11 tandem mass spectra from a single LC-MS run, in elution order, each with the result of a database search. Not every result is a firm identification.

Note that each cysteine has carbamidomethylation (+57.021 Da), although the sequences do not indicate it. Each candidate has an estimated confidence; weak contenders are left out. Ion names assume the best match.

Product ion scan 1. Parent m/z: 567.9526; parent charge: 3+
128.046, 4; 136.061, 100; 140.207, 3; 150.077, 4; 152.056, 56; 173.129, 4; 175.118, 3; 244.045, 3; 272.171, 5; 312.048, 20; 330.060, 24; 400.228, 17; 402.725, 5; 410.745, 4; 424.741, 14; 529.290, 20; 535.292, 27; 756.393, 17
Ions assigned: 175.118 y_1+, 272.171 y_2+, 400.228 b_3+, 424.741 b_7++, 535.292 parent-H3PO4+++, 756.393 y_7-H3PO4+
Peptide candidates:
* RKDPLTHTSNS[Phospho]LPR, probability 35%
* RKDPLTHTS[Phospho]NSLPR, probability 35%
* RKDPLTHT[Phospho]SNSLPR, probability 20%
Taxon: Homo sapiens

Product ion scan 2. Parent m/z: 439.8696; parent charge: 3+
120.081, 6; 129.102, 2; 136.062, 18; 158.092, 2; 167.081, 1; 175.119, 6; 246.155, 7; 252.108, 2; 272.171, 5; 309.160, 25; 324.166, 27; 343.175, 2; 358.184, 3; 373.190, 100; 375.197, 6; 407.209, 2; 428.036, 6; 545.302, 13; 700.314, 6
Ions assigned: 158.092 y_1-NH3+, 175.119 y_1+, 246.155 y_2+, 252.108 b_2+, 375.197 y_3+, 407.209 parent-H3PO4+++, 545.302 y_5+
Peptide candidates:
* HNGSLS[Phospho]PGLEAR, probability 80%
* HNGS[Phospho]LSPGLEAR, probability 10%
Taxon: Homo sapiens

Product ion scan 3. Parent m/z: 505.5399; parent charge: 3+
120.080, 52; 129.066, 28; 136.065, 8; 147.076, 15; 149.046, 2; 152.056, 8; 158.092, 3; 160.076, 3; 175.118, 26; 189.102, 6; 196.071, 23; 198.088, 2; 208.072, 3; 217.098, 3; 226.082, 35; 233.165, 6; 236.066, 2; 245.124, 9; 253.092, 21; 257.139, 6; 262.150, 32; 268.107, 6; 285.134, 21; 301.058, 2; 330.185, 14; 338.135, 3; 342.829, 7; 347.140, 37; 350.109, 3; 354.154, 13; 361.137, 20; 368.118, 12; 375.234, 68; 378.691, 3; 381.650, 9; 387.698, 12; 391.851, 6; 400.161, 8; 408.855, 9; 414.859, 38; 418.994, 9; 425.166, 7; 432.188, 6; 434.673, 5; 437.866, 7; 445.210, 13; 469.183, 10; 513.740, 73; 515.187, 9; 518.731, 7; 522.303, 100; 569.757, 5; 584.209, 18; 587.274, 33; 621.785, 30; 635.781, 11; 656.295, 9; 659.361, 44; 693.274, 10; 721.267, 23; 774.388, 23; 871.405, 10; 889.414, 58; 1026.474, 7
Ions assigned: 120.080 imm F, 147.076 a_2+, 158.092 y_1-NH3+, 175.118 y_1+, 245.124 y_2-NH3+, 253.092 internal HD, 257.139 internal FH-CO, 262.150 y_2+, 285.134 internal FH, 330.185 y_5++, 368.118 internal HDD, 375.234 y_3+, 378.691 y_6-H2O++, 387.698 y_6++, 391.851 y_9+++, 400.161 internal FHD, 445.210 y_7++, 513.740 y_8++, 515.187 internal FHDD, 522.303 y_4+, 587.274 y_9++, 621.785 y_10-H3PO4++, 659.361 y_5+, 774.388 y_6+, 871.405 y_7-H2O+, 889.414 y_7+, 1026.474 y_8+
Peptide candidates:
* SSS[Phospho]FHDDHFLSR, probability 90%
Modifications: phosphorylation on S3
Taxon: Homo sapiens
Residues the ladder does not order: S1-S3

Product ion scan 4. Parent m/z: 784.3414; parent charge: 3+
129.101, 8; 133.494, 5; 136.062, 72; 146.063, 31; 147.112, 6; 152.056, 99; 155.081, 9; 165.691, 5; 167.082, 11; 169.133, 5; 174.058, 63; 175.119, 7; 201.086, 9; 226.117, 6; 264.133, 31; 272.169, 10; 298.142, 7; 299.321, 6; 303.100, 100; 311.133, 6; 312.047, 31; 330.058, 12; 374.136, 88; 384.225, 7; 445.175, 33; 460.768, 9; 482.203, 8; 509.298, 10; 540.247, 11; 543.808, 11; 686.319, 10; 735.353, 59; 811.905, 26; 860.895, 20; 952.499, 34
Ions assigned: 129.101 y_1-H2O+, 146.063 a_1+, 147.112 y_1+, 155.081 internal GP, 174.058 b_1+, 201.086 internal EA, 226.117 internal GPA, 298.142 internal PAE, 303.100 b_2+, 374.136 b_3+, 384.225 y_4-H3PO4+, 445.175 b_4+, 482.203 y_4+, 811.905 y_16-H3PO4++, 860.895 y_16++, 952.499 y_9-H3PO4+
Peptide candidates:
* [Acetyl]-MEAAADGPAETQSPVEKDS[Phospho]PAK, probability 90%
Modifications: acetylation on the N-terminus and phosphorylation on S19
Residues the ladder does not order: A5-D6, G7-D18, S19-A21

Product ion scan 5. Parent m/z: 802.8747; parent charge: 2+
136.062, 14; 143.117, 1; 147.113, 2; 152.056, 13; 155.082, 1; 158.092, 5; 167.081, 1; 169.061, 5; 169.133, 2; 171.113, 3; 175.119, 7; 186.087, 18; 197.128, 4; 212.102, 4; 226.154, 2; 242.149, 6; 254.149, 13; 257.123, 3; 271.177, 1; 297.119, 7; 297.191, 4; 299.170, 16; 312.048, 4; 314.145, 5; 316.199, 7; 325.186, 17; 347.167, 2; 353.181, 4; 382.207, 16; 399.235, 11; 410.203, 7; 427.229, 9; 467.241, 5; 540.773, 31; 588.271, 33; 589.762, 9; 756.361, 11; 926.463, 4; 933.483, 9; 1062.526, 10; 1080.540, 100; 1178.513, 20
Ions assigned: 143.117 internal GL-CO, 155.082 internal PG, 158.092 a_2+, 169.061 b_2-NH3+, 171.113 internal GL, 175.119 y_1+, 186.087 b_2+, 212.102 internal PGG, 242.149 internal AGL, 257.123 b_3+, 297.119 b_4-NH3+, 314.145 b_4+, 325.186 internal GLPG, 347.167 y_3+, 399.235 a_5+, 410.203 b_5-NH3+, 427.229 b_5+, 540.773 y_12-H3PO4++, 588.271 y_6+, 589.762 y_12++, 756.361 y_8-H3PO4+, 926.463 y_10-H3PO4+, 1080.540 y_12-H3PO4+, 1178.513 y_12+
Peptide candidates:
* GQAGLPGGLVS[Phospho]PGSGDR, probability 99%
Modifications: phosphorylation on S11
Taxon: Homo sapiens
Residues the ladder does not order: G1-Q2, P6-S11, P12-S14, G15-D16

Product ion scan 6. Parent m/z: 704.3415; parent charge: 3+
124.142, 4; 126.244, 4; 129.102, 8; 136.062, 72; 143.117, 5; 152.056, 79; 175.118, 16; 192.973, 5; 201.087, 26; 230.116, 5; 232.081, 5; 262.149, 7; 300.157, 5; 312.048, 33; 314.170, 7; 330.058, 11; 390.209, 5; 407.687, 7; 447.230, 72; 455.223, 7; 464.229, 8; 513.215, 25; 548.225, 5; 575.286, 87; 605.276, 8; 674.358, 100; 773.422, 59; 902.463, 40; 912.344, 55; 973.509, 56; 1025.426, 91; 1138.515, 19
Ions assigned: 175.118 y_1+, 201.087 internal AE, 262.149 y_2+, 300.157 internal AEV, 314.170 internal LAE, 390.209 y_3+, 407.687 b_7-H3PO4++, 447.230 y_4+, 464.229 b_8-H3PO4++, 513.215 b_8++, 575.286 y_5+, 605.276 b_10++, 674.358 y_6+, 773.422 y_7+, 902.463 y_8+, 912.344 b_7+, 973.509 y_9+, 1025.426 b_8+, 1138.515 b_9+
Peptide candidates:
* TRTS[Phospho]QEELLAEVVQGQSR, probability 55%
* TRT[Phospho]SQEELLAEVVQGQSR, probability 25%
* T[Phospho]RTSQEELLAEVVQGQSR, probability 15%
Taxon: Homo sapiens

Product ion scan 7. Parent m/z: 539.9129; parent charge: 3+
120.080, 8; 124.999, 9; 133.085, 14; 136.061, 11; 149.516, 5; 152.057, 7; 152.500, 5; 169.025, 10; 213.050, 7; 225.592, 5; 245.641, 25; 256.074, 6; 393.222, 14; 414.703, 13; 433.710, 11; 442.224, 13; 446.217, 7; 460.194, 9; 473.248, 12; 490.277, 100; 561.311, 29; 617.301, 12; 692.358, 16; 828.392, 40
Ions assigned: 120.080 imm F, 245.641 y_4++, 393.222 y_3+, 414.703 b_9-H3PO4++, 446.217 b_5-H3PO4+, 473.248 y_4-NH3+, 490.277 y_4+, 561.311 y_5+, 617.301 internal PHGPLD, 692.358 y_6+, 828.392 b_9-H3PO4+
Peptide candidates:
* AS[Phospho]APHGPLDMAPFAR, probability 90%
Modifications: phosphorylation on S2
Taxon: Homo sapiens
Residues the ladder does not order: A1-D9, F13-R15

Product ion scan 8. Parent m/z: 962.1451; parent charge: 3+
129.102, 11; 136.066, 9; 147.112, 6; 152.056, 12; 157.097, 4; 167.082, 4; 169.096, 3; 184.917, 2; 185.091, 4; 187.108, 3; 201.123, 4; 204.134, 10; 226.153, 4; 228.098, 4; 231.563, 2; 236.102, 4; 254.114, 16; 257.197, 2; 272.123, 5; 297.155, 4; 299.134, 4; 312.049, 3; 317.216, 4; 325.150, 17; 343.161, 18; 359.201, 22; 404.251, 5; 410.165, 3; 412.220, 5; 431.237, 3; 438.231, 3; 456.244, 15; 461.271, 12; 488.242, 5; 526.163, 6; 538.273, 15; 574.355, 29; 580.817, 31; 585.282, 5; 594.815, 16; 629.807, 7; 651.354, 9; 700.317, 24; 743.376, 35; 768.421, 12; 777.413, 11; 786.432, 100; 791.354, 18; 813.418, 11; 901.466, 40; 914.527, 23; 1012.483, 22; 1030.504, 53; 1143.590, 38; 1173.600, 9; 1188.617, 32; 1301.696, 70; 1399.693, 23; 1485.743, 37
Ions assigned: 129.102 b_2++, 147.112 y_1+, 157.097 internal PS-CO, 167.082 internal PS-H2O, 185.091 internal PS, 187.108 y_2-NH3+, 201.123 internal SL, 204.134 y_2+, 254.114 internal PSS-H2O, 257.197 b_2+, 272.123 internal PSS, 317.216 y_3+, 343.161 internal PSSA, 404.251 y_4+, 456.244 internal PSSAI, 461.271 y_5+, 538.273 b_10-H3PO4++, 574.355 y_6+, 594.815 b_11-H3PO4++, 651.354 b_12-H3PO4++, 743.376 y_15++, 768.421 y_8-H2O+, 777.413 b_6+, 786.432 y_8+, 901.466 y_9+, 1012.483 y_10-H2O+, 1030.504 y_10+, 1143.590 y_11+, 1188.617 b_11-H3PO4+, 1301.696 b_12-H3PO4+, 1399.693 b_12+, 1485.743 y_15+
Peptide candidates:
* KKYDLES[Phospho]ASAILPSSAIEDPDLGSLGK, probability 55%
* KKYDLESAS[Phospho]AILPSSAIEDPDLGSLGK, probability 45%
Taxon: Homo sapiens

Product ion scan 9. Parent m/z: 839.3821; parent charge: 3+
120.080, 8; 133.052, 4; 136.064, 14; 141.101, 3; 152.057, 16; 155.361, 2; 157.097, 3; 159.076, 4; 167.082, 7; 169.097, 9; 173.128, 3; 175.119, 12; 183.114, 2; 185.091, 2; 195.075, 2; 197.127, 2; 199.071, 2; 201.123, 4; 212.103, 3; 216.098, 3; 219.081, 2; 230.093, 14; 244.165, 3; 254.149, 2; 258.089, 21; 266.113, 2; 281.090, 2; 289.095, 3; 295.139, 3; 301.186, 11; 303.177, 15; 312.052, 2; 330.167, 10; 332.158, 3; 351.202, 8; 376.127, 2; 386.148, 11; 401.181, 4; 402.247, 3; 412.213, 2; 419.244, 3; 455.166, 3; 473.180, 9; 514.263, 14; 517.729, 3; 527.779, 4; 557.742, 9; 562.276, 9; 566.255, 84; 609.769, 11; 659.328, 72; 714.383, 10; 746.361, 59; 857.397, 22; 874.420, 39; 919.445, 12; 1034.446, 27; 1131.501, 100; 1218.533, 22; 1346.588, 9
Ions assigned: 141.101 internal PA-CO, 157.097 internal SP-CO, 159.076 internal TG, 167.082 internal SP-H2O, 169.097 internal PA, 173.128 internal SL-CO, 175.119 y_1+, 183.114 b_2-H3PO4+, 185.091 internal SP, 201.123 internal SL, 216.098 internal QS, 230.093 internal PC-CO, 258.089 internal PC, 281.090 b_2+, 289.095 internal CQ, 303.177 y_2+, 330.167 y_5++, 332.158 internal PAY, 351.202 b_4-H3PO4+, 376.127 internal CQS, 386.148 internal PCQ, 402.247 y_3+, 473.180 internal SPCQ, 514.263 b_5-H3PO4+, 517.729 y_8++, 557.742 y_9-NH3++, 562.276 y_4+, 566.255 y_9++, 609.769 y_10++, 659.328 y_5+, 714.383 b_7-H3PO4+, 746.361 y_6+, 857.397 y_7-NH3+, 874.420 y_7+, 1034.446 y_8+, 1131.501 y_9+, 1218.533 y_10+, 1346.588 y_12+
Peptide candidates:
* LS[Phospho]PAYSLGSLTGASPCQSPCVQR, probability 85%
* LSPAYSLGS[Phospho]LTGASPCQSPCVQR, probability 5%
Modifications: phosphorylation on S2
Taxon: Homo sapiens
Residues the ladder does not order: L1-S2, P3-T11, G12-A13

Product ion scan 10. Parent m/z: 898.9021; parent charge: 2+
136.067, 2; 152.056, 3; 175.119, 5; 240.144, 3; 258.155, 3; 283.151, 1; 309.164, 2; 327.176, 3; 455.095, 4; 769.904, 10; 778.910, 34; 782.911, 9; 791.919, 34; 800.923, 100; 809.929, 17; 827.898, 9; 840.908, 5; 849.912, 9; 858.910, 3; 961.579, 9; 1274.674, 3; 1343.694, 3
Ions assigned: 175.119 y_1+, 240.144 b_2-H2O+, 258.155 b_2+, 327.176 b_3-H3PO4+, 849.912 parent-H3PO4++, 961.579 y_8+, 1274.674 y_11-H3PO4+
Peptide candidates:
* RTS[Phospho]S[Phospho]EDNLYLAVLR, probability 80%
* RT[Phospho]SS[Phospho]EDNLYLAVLR, probability 5%
Taxon: Homo sapiens

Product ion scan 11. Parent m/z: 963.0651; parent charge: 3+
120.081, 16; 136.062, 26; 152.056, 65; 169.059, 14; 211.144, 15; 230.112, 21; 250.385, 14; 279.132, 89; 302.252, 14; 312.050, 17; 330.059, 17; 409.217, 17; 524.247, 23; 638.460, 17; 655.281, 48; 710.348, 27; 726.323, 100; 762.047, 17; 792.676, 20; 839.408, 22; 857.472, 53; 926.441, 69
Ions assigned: 120.081 imm F, 409.217 y_3+, 524.247 y_4+, 655.281 y_5+, 726.323 y_6+, 839.408 y_7+, 926.441 y_8+
Peptide candidates:
* SEQSSMSIEFGQES[Phospho]PEQSLAMDFSR, probability 50%
* S[Phospho]EQSSMSIEFGQESPEQSLAMDFSR, probability 15%
* SEQS[Phospho]SMSIEFGQESPEQSLAMDFSR, probability 10%
* SEQSS[Phospho]MSIEFGQESPEQSLAMDFSR, probability 10%
* another sequence or form, probability 15%

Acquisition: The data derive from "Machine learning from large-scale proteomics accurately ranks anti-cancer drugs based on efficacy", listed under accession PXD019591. This sample is of Homo sapiens origin. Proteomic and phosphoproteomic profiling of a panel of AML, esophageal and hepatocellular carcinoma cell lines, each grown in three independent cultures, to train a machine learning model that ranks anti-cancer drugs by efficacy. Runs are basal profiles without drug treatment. Recorded for this sample: material: cancer cell line. enzyme=trypsin. Acquisition instrument: Q Exactive Plus.